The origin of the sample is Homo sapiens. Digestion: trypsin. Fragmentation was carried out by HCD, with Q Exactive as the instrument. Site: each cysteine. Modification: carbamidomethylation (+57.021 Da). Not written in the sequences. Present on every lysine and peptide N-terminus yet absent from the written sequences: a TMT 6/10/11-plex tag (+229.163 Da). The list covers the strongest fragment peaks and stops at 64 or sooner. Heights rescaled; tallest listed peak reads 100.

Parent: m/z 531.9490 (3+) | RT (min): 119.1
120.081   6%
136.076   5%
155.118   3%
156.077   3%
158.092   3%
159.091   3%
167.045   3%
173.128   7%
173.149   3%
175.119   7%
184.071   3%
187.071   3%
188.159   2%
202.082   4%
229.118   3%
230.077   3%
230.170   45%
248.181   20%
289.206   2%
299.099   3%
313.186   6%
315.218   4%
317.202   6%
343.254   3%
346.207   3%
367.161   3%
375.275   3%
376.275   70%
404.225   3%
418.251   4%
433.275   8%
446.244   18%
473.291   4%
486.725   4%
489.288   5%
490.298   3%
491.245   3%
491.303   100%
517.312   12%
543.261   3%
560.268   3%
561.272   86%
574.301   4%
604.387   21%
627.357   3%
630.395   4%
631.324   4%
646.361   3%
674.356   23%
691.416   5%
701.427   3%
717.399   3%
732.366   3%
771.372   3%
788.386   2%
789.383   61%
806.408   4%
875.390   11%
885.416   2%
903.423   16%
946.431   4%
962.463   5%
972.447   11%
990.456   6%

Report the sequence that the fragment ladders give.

Precursor: m/z 531.9490; charge: 3+; neutral mass: 1592.825 Da.

y series | from C-terminus | start H2O + H+ (19.018):
y1 376.275: +357.257 = K(+229.16)
y2 491.303: +115.028 = D
y3 604.387: +113.084 = L/I
y4 691.416: +87.029 = S
The last y ion falls 902.42 short of MH+, which corresponds to an open gap

b series | from N-terminus | start H+ (1.007):
b1 317.202: +316.195 = S with the terminal +229.16
b2 446.244: +129.042 = E
b3 561.272: +115.028 = D
b4 674.356: +113.084 = L/I
b5 789.383: +115.027 = D
b6 903.423: +114.040 = N
b7 990.456: +87.033 = S
Remainder from the last b ion to MH+ minus water: 585.37 = an open gap

With a calculated mass of 1592.830 Da, SEDLDNSIDK is the matched peptide. Telling L from I takes more than these masses.

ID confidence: confident
Labelled peaks:
* 184.071 = internal NS-H2O
* 202.082 = internal NS
* 229.118 = internal DL
* 230.077 = internal DN
* 230.170 = cleaved tag
* 289.206 = a1
* 317.202 = b1
* 376.275 = y1
* 418.251 = a2
* 446.244 = b2
* 473.291 = y2-H2O
* 491.303 = y2
* 543.261 = b3-H2O
* 561.272 = b3
* 604.387 = y3
* 646.361 = a4
* 674.356 = b4
* 691.416 = y4
* 771.372 = b5-H2O
* 789.383 = b5
* 885.416 = b6-H2O
* 903.423 = b6
* 962.463 = a7
* 972.447 = b7-H2O
* 990.456 = b7